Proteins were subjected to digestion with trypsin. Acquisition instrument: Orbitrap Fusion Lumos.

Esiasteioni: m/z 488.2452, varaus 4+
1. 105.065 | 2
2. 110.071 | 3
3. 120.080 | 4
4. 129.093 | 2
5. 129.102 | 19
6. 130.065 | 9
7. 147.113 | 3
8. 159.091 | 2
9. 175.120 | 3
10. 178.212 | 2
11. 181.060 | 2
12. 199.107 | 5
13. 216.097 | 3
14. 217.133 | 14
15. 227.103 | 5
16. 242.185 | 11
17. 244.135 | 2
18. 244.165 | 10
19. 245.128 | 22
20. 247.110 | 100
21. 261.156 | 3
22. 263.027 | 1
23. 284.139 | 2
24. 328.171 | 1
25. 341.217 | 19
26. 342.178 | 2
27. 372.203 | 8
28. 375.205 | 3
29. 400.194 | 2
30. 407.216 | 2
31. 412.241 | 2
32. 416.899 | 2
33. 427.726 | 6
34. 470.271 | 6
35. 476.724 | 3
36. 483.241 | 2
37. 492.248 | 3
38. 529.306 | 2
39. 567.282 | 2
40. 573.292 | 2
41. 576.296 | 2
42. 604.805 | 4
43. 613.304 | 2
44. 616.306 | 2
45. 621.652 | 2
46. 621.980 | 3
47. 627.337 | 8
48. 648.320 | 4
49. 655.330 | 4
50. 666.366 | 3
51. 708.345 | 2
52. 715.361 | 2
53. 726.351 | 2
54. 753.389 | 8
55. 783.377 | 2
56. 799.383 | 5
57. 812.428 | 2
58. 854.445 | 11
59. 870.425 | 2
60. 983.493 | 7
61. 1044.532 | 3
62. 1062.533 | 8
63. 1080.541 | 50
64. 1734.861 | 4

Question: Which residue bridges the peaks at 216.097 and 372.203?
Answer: Between the peaks lies a gap of 156.106, matching arginine (R), for which the residue mass is 156.101.

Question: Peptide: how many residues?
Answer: The peptide is 17 residues long.

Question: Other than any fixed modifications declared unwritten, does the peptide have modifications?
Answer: No modification to report.

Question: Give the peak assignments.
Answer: 147.113 y(1) | 529.306 y(4) | 666.366 y(5) | 753.389 y(6) | 854.445 y(7) | 427.726 y(7)(2+) | 983.493 y(8) | 492.248 y(8)(2+) | 1080.541 y(9) | 576.296 y(10)(2+) | 604.805 y(11)(2+) | 648.320 y(12)(2+) | 1734.861 y(15) | 621.652 y(16)(3+) | 216.097 b(2) | 372.203 b(3) | 655.330 b(5) | 328.171 b(5)(2+) | 799.383 b(7) | 400.194 b(7)(2+) | 870.425 b(8) | 129.102 y(1)-H2O | 483.241 y(8)-H2O(2+) | 1062.533 y(9)-H2O | 567.282 y(10)-H2O(2+) | 627.337 a(5) | 708.345 int PETSHR | 110.071 H immonium | 159.091 W immonium

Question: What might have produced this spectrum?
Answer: SQRPWSGAPETSHRPEK
Estimated confidence: high
Close rivals: -